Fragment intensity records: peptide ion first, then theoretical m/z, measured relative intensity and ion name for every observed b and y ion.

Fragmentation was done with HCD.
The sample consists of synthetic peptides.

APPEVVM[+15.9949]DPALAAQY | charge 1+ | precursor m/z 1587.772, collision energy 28
169.097 <4> = b2,
310.140 <2> = y2,
452.214 <3> = y4,
494.261 <18> = b5,
593.329 <24> = b6,
733.388 <80> = y7,
740.365 <30> = b7,
848.415 <8> = y8,
855.392 <100> = b8,
952.444 <8> = b9,
995.450 <15> = y9,
1023.482 <26> = b10,
1094.519 <8> = y10,
1136.566 <60> = b11,
1193.587 <3> = y11,
1207.603 <58> = b12,
1278.640 <33> = b13,
1406.698 <26> = b14,
1419.682 <12> = y13,
1516.735 <9> = y14

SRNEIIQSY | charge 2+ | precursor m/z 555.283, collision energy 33
182.081 <78> = y1,
244.117 <2> = b4(2+),
244.140 <3> = b2,
269.113 <65> = y2,
300.659 <4> = b5(2+),
357.201 <2> = b6(2+),
358.183 <3> = b3,
397.172 <5> = y3,
464.746 <3> = b8(2+),
487.226 <59> = b4,
600.310 <100> = b5,
713.394 <88> = b6,
841.453 <75> = b7,
928.485 <13> = b8

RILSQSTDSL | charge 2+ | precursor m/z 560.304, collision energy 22
132.102 <27> = y1,
219.134 <73> = y2,
270.192 <8> = b2,
334.161 <18> = y3,
343.203 <4> = b6(2+),
383.277 <42> = b3,
393.727 <2> = b7(2+),
435.209 <10> = y4,
451.241 <30> = b8(2+),
470.309 <13> = b4,
494.757 <100> = b9(2+),
522.241 <19> = y5,
598.367 <52> = b5,
650.299 <5> = y6,
685.399 <30> = b6,
737.331 <15> = y7,
786.447 <40> = b7,
850.415 <3> = y8,
901.474 <88> = b8,
988.506 <47> = b9

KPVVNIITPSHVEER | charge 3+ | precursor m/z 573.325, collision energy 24
175.119 <6> = y1,
226.155 <9> = b2,
304.162 <25> = y2,
325.223 <6> = b3,
326.213 <8> = b6(2+),
335.169 <23> = y5(2+),
378.685 <4> = y6(2+),
382.755 <13> = b7(2+),
424.292 <4> = b4,
427.212 <100> = y7(2+),
433.204 <16> = y3,
433.279 <34> = b8(2+),
477.736 <44> = y8(2+),
532.273 <24> = y4,
534.278 <9> = y9(2+),
538.335 <13> = b5,
590.820 <4> = y10(2+),
593.851 <17> = b11(2+),
643.385 <12> = b12(2+),
647.841 <11> = y11(2+),
651.419 <61> = b6,
669.331 <11> = y5,
697.375 <18> = y12(2+),
707.906 <24> = b13(2+),
746.910 <16> = y13(2+),
756.363 <11> = y6,
764.503 <26> = b7,
772.428 <7> = b14(2+),
795.436 <65> = y14(2+),
853.416 <90> = y7,
865.551 <41> = b8,
954.464 <46> = y8,
1049.635 <5> = b10,
1067.548 <11> = y9

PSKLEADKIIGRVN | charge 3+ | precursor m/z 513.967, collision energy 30
133.061 <28> = y1,
157.097 <11> = b3(2+),
185.092 <11> = b2,
279.672 <3> = y5(2+),
313.187 <8> = b3,
336.214 <5> = y6(2+),
371.193 <2> = b7(2+),
400.261 <5> = y7(2+),
426.271 <6> = b4,
435.240 <38> = b8(2+),
445.252 <47> = y4,
491.782 <34> = b9(2+),
493.293 <6> = y9(2+),
548.324 <9> = b10(2+),
555.314 <8> = b5,
557.814 <9> = y10(2+),
558.336 <100> = y5,
614.356 <22> = y11(2+),
626.351 <6> = b6,
671.420 <36> = y6,
678.404 <22> = y12(2+),
721.920 <56> = y13(2+),
741.378 <16> = b7,
799.515 <5> = y7,
869.473 <12> = b8

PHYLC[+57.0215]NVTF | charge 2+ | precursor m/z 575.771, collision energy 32
166.086 <71> = y1,
235.119 <60> = b2,
267.134 <78> = y2,
336.152 <9> = b5(2+),
393.174 <20> = b6(2+),
398.182 <23> = b3,
442.708 <8> = b7(2+),
493.232 <15> = b8(2+),
511.266 <24> = b4,
671.297 <28> = b5,
785.340 <100> = b6,
884.408 <54> = b7,
985.456 <9> = b8